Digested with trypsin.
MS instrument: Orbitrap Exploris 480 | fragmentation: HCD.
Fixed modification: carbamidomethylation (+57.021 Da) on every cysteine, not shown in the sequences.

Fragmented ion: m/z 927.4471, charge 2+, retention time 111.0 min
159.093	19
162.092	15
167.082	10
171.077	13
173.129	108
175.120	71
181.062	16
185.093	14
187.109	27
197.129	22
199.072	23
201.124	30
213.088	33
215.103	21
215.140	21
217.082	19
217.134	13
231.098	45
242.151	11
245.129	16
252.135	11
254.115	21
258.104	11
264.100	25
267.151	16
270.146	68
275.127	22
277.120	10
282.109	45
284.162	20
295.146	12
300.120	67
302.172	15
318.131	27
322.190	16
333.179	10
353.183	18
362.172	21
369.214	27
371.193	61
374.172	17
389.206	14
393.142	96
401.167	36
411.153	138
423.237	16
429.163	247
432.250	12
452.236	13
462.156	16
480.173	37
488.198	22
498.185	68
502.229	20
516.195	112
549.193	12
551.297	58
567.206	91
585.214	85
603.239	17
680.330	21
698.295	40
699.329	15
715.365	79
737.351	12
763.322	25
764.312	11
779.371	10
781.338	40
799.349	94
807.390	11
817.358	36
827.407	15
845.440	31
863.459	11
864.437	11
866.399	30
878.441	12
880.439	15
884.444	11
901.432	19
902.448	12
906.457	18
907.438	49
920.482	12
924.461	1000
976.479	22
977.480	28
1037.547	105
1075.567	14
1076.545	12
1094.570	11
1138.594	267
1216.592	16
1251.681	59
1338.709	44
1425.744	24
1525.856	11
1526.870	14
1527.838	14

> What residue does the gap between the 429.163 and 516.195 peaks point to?
Delta = 87.032; match: serine (S) (residue mass 87.032).

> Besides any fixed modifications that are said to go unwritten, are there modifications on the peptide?
Yes: cyclisation to pyroglutamate on the N-terminus.

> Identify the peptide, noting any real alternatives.
[-17.0265]-QSTESSITIPFEQTFR
How sure: 99%
Runners-up: -

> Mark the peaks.
171.08 (a2) | 173.13 (SI-28 internal) | 175.12 (y1) | 181.06 (b2-18) | 197.13 (IT-18 internal) | 199.07 (b2) | 201.12 (SI internal) | 213.09 (TE-18 internal) | 215.14 (IT internal) | 217.08 (ES internal) | 217.13 (PF-28 internal) | 231.10 (TE internal) | 245.13 (PF internal) | 277.12 (FE internal) | 282.11 (b3-18) | 284.16 (SIT-18 internal) | 300.12 (b3) | 302.17 (SIT internal) | 318.13 (STE internal) | 322.19 (y2) | 374.17 (PFE internal) | 389.21 (SSIT internal) | 401.17 (a4) | 411.15 (b4-18) | 423.24 (y3) | 429.16 (b4) | 488.20 (a5) | 498.19 (b5-18) | 502.23 (PFEQ internal) | 516.20 (b5) | 551.30 (y4) | 585.21 (b6-18) | 698.30 (b7-18) | 799.35 (b8-18) | 817.36 (b8) | 827.41 (y6) | 906.46 (y7-18) | 907.44 (y7-17) | 924.46 (y7) | 1037.55 (y8) | 1138.59 (y9) | 1251.68 (y10) | 1338.71 (y11) | 1425.74 (y12)

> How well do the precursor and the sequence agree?
A theoretical m/z of 927.4494 puts the error at -2.5 ppm.

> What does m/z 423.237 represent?
It is y3 at m/z 423.237: the last 3 residues (TFR), charge 1+.